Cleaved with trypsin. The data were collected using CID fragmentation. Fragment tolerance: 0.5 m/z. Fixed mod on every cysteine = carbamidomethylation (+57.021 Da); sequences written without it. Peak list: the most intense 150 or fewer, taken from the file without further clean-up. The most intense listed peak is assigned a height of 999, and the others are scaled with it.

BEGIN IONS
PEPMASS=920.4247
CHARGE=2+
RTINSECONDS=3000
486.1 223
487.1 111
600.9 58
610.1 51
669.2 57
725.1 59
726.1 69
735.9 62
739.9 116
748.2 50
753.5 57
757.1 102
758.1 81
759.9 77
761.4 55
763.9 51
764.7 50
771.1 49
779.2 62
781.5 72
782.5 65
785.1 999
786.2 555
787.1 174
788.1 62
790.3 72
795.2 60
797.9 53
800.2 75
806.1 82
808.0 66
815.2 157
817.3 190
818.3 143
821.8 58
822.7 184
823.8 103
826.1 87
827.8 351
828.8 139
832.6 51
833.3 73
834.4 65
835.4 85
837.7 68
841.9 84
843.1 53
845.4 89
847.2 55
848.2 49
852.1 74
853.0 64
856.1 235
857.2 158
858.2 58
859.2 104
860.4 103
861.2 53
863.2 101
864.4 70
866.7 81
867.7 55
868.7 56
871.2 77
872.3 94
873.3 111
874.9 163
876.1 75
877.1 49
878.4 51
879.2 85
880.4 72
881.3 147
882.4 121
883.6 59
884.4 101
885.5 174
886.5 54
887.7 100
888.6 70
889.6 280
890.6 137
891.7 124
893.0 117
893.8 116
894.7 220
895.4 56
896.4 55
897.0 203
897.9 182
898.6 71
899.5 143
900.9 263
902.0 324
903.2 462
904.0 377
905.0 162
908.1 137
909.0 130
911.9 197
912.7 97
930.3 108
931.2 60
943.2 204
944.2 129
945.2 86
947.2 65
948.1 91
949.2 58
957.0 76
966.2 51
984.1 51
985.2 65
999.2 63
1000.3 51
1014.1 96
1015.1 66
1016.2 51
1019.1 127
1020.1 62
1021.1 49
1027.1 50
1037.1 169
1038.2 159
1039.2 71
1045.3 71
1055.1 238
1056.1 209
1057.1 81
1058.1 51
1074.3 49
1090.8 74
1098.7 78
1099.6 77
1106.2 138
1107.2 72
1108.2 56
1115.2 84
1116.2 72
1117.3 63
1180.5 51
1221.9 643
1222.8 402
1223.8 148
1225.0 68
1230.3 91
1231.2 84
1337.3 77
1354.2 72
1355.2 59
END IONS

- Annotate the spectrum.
  486.1,y4
600.9,y5
610.1,b5
725.1,b6
785.1,y7
786.2,y7+i
826.1,b7
856.1,y8
857.2,y8+i
879.2,b8-18
897.0,b8
943.2,y9
944.2,y9+i
966.2,b9-18
984.1,b9
1014.1,y10
1015.1,y10+i
1055.1,b10
1115.2,y11
1116.2,y11+i
1230.3,y12
1231.2,y12+i

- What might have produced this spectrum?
  FLGYEDTASAPSDPVDR
Match confidence: 0.99

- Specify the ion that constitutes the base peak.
  That peak, m/z 785.1, is y7: the last 7 residues (PSDPVDR), charge 1+.

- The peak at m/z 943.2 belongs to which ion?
  At m/z 943.2: y9, corresponding to the last 9 residues (SAPSDPVDR), charge 1+.

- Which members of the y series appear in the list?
  y4, y5, y7, y8, y9, y10, y11 and y12.